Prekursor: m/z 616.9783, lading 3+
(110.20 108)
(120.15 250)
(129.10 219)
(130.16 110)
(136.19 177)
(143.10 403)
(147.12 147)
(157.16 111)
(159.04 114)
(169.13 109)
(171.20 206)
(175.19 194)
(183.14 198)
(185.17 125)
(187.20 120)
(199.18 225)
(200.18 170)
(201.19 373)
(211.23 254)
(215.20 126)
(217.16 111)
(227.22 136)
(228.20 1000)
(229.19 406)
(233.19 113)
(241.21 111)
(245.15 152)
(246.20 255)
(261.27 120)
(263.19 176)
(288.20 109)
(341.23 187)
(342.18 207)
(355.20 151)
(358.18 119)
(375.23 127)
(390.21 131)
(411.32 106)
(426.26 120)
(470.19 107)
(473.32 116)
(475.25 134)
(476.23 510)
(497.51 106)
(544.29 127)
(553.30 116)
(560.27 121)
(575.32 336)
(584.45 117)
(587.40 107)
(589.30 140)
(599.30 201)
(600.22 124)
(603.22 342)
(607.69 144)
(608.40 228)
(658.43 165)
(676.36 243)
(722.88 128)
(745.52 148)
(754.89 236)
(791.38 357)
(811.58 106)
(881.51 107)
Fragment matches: 175.19 is y1, 246.20 is y2, 375.23 is y3, 476.23 is y4, 575.32 is y5, 288.20 is y5^2, 676.36 is y6, 791.38 is y7, 470.19 is y8^2, 584.45 is y11^2, 754.89 is y14^2, 811.58 is y15^2, 341.23 is b3, 587.40 is b11^2, 157.16 is y1-18, 358.18 is y3-17, 228.20 is b2 or y2-18
Leading candidate: LNIPMLSAAM[+15.9949]DTVTEAR (leaning, 80%) / LNIPM[+15.9949]LSAAMDTVTEAR (doubtful, 20%)
Localization is not certain.
Measured neutral mass: 1847.913 Da

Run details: Material from Salmonella phage SPN3US was analysed. Recorded for this sample: material: cells; medium: M9CA medium with glucose. The protease here was trypsin. MS instrument: Orbitrap Fusion Lumos. The fragment scans are low resolution (about ±0.5 m/z).